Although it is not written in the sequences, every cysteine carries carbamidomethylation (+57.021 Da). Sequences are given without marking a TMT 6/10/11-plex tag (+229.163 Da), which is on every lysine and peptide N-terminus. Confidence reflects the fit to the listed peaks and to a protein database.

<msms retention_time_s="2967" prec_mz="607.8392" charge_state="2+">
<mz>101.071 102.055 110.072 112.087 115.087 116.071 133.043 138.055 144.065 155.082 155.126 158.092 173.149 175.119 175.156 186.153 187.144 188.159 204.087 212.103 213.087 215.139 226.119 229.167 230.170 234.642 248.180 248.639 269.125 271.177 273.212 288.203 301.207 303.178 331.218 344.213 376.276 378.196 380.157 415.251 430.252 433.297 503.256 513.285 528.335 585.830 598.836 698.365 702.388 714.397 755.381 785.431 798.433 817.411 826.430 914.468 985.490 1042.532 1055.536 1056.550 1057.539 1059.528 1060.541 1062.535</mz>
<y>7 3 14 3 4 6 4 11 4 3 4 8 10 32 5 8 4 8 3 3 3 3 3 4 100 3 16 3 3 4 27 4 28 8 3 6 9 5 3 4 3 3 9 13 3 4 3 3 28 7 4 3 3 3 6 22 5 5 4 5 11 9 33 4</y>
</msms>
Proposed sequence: APDGQGATLR [0.99]
Elemental formula: C48[13C]4H88N15[15N]O17
Mass error: +1.7 ppm
Cleavages seen: 8 of 9
Measured neutral mass: 1213.664 Da
Specificity: one end was not made by the enzyme
Stretches of unproven order: G4-Q5
Fragment annotation: 101.07 (imm Q) | 112.09 (imm R-17) | 158.09 (y1-17) | 175.12 (y1) | 230.17 (intact tag) | 271.18 (y2-17) | 273.21 (a1) | 288.20 (y2) | 301.21 (b1) | 513.29 (b3) | 598.84 (precursor-18(2+)) | 698.37 (b5) | 702.39 (y7) | 755.38 (b6) | 798.43 (a7) | 817.41 (y8) | 826.43 (b7) | 914.47 (y9)

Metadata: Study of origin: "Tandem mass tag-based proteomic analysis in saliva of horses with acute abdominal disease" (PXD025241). Sample species: Equus caballus. Sample conditions: material: saliva; mixed conditions: acute abdominal disease and healthy horses with pooled internal standard. Cleaved with trypsin. Data acquired on Q Exactive Plus.